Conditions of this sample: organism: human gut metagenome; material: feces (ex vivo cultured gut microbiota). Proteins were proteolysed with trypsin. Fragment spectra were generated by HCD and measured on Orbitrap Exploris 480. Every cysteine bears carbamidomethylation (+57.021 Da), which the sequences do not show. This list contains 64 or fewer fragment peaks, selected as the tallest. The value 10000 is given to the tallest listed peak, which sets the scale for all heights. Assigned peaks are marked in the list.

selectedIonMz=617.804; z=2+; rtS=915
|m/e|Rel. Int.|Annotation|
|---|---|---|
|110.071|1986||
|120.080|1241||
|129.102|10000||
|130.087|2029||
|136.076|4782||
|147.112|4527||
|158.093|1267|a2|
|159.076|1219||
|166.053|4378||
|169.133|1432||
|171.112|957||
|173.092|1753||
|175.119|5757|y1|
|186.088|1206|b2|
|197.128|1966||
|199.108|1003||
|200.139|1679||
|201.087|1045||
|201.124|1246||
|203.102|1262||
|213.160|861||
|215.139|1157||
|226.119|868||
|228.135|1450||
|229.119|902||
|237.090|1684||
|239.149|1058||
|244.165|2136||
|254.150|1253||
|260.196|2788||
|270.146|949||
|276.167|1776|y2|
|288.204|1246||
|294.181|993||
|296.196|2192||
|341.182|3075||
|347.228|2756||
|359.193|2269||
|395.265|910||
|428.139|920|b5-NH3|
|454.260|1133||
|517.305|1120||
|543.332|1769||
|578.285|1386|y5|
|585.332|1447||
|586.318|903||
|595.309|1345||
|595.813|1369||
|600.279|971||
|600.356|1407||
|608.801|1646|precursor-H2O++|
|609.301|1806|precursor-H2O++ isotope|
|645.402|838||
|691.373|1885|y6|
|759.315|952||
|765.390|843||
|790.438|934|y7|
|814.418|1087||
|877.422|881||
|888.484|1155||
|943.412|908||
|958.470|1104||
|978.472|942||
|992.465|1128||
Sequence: QGGSDVLSNTTR
Confidence: very strong, 99%
Other possibilities: -
Modified residues: none; Elemental formula: C48H83N17O21; Matched intensity: 17%; Cleavages seen: 6 of 11; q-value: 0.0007; Order not shown by the fragments: Q1-G2, G3-D5, S8-T10